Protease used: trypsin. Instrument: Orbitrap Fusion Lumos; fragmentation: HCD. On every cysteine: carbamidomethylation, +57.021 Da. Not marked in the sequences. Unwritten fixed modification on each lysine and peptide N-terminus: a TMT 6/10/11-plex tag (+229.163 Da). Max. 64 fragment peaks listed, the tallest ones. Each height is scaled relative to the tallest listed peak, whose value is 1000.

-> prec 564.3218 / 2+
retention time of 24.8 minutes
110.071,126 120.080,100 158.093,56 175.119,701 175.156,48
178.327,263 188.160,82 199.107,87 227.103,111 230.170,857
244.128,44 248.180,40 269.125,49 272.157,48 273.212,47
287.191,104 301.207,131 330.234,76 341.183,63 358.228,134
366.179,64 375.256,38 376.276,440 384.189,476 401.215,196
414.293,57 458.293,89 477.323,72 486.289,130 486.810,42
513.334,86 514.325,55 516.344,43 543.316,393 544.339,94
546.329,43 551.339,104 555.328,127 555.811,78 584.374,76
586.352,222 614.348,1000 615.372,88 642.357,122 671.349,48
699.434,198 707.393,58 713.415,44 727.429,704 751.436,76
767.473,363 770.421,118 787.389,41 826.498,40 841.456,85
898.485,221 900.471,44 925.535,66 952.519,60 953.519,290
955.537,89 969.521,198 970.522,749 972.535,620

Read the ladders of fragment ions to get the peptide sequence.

The 2+ precursor ion, m/z 564.3218, has neutral mass 1126.629 Da.

y series, reading in from the C-terminus, initial value water plus a proton (19.018):
y1 175.119: +156.101 = R
y3 401.215: +226.096 = a gap consistent with E + P
y ion 642.357: +241.142 = a gap consistent with L/I + Q
y ion 770.421: +128.064 = Q
y ion 841.456: +71.035 = A
Last y -> MH+ (whole peptide): 286.18 = G with the terminal +229.16

For the b series, read from the N-terminus and start from a proton (1.007):
b1 287.191: +286.184 = G with the terminal +229.16
b2 358.228: +71.037 = A
b3 486.289: +128.061 = Q
b4 543.316: +57.027 = G
b5 614.348: +71.032 = A
b6 727.429: +113.081 = L/I
b8 953.519: +226.090 = a gap consistent with E + P
Final b -> MH+ less water: 156.11 = R

What the steps support is GAQGAL<226.090>R; they leave the rest open. L is written for L/I.

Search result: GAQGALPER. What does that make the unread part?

Gap 226.090 -> PE (226.095)
Calculated mass 1126.630 Da; observed 1126.629 Da.

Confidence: 0.99
What each peak is:
ion	m/z
y1-17	158.093
y1	175.119
PE-28 internal	199.107
PE internal	227.103
tag ion	230.170
b1	287.191
a2	330.234
b2	358.228
y3-17	384.189
y3	401.215
a3	458.293
b3	486.289
b4	543.316
parent-17^2	555.811
a5	586.352
b5	614.348
y6	642.357
a6	699.434
b6	727.429
y7	770.421
y8	841.456
a8	925.535
b8	953.519